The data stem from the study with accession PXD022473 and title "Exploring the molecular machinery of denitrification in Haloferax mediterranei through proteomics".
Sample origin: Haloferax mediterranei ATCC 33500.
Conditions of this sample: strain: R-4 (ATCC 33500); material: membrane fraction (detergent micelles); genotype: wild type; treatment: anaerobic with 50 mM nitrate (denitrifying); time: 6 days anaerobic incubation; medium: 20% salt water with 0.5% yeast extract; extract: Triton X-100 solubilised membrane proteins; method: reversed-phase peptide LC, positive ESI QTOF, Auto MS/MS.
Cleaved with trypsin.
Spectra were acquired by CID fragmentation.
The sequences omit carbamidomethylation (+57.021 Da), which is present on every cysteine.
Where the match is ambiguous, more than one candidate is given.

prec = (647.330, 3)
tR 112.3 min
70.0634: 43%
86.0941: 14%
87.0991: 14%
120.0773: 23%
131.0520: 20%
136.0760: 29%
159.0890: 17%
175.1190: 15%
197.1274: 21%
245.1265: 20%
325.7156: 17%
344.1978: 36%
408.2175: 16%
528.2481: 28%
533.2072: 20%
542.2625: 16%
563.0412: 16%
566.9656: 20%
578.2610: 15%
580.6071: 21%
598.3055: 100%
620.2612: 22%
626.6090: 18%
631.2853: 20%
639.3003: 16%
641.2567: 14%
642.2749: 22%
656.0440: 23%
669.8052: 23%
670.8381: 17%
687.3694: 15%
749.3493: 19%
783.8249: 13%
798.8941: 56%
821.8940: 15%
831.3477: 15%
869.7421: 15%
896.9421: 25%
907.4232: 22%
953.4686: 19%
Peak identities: nothing assigned
Candidate: no peptide assigned